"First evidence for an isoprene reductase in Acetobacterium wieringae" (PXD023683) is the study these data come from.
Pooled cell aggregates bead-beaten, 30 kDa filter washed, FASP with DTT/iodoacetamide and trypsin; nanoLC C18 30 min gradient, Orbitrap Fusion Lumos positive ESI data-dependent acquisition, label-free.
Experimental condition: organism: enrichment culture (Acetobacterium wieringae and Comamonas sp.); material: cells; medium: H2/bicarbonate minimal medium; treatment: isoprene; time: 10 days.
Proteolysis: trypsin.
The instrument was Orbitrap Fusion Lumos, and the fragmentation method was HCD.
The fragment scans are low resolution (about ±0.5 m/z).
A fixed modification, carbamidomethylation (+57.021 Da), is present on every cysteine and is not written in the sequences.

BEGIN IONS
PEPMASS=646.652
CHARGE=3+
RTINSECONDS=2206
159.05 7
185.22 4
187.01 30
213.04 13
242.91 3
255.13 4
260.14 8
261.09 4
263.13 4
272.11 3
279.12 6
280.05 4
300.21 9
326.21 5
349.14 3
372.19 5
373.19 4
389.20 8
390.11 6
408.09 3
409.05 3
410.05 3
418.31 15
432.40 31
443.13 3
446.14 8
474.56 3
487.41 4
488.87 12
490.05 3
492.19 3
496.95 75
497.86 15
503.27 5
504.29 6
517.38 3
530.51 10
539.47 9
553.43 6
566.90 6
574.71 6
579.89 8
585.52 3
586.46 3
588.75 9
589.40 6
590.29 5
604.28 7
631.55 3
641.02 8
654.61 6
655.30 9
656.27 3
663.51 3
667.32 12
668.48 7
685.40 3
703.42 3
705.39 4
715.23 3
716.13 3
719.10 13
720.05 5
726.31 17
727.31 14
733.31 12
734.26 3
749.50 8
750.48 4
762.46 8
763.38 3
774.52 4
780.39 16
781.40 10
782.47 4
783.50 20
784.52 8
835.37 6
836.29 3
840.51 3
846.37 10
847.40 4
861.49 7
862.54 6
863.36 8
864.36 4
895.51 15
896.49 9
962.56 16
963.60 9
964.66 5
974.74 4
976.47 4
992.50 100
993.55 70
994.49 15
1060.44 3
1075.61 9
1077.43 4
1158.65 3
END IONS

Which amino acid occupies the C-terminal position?
Residue: lysine (K).

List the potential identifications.
(pyro)-QQHDYAHITVMEELIK (confidence 99%)

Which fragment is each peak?
y(3)++: 187.01
y(2)+: 260.14
a(3)+: 349.14
b(7)++: 432.40
b(8)++: 488.87
b(4)+: 492.19
b(9)-H2O++: 530.51
b(9)++: 539.47
b(10)-H2O++: 579.89
b(10)++: 588.75
precursor-H2O+++: 641.02
b(5)+: 655.30
b(5)+ 13C: 656.27
b(12)++: 719.10
b(6)+: 726.31
y(6)+: 762.46
y(6)+ 13C: 763.38
b(13)++: 783.50
b(7)-NH3+: 846.37
b(7)-NH3+ 13C: 847.40
y(7)+: 861.49
b(7)+: 863.36
b(7)+ 13C: 864.36
y(8)+: 962.56
y(8)+ 13C: 963.60
b(8)+: 976.47
y(9)+: 1075.61
b(9)+: 1077.43

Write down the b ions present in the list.
b4, b5, b6, b7, b8, b9, b10, b12 and b13.

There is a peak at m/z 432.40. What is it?
It is b(7)++ at m/z 432.40: the first 7 residues (QQHDYAH), charge 2+.

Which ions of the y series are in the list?
y2, y3, y6, y7, y8 and y9.

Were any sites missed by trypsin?
Missed cleavages: none.